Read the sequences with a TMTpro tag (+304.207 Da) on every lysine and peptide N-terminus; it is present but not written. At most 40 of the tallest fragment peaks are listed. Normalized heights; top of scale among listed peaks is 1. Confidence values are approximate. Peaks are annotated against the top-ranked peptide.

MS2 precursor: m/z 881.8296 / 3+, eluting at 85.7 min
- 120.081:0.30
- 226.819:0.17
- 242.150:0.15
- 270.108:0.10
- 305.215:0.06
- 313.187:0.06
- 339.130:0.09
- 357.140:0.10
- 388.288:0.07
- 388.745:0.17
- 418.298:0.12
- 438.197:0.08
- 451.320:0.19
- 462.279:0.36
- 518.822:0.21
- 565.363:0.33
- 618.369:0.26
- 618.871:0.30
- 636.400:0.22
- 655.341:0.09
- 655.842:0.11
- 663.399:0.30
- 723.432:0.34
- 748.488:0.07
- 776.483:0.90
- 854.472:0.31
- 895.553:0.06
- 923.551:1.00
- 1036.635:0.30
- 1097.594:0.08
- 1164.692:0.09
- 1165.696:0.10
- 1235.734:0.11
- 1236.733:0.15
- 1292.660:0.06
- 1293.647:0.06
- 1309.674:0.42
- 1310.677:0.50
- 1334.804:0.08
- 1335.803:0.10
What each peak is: 120.081 -> imm F, 242.150 -> IQ internal, 270.108 -> PDG internal, 305.215 -> tag ion, 313.187 -> IQA internal, 357.140 -> PDGS internal, 418.298 -> b1, 451.320 -> y1, 565.363 -> y2, 636.400 -> y3, 655.341 -> y10++, 655.842 -> y10++ iso1, 663.399 -> b4, 723.432 -> y4, 748.488 -> a5, 776.483 -> b5, 854.472 -> y5, 895.553 -> a6, 923.551 -> b6, 1036.635 -> b7, 1097.594 -> y8, 1164.692 -> b8, 1165.696 -> b8 iso1, 1235.734 -> b9, 1236.733 -> b9 iso1, 1309.674 -> y10, 1310.677 -> y10 iso1, 1334.804 -> b10, 1335.803 -> b10 iso1
Matches:
1) LTSGLFIQAVPDGSVMSANK - very high, 99%
Share of listed intensity explained: 79%
Bond coverage: 14 of 19
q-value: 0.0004
Protein match: Chemotaxis protein MotB (B9G79_03135, A0A1Z3N583)
Order not shown by the fragments: T2-G4, P11-D12, G13-V15

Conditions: Sample: Bdellovibrio bacteriovorus HD100. Sample conditions: strain: HD100 and K-12 MG1655; material: cell pellet; genotype: wild type; medium: Ca/HEPES buffer. The proteins had been digested by trypsin. Spectrometer: Orbitrap Fusion Lumos.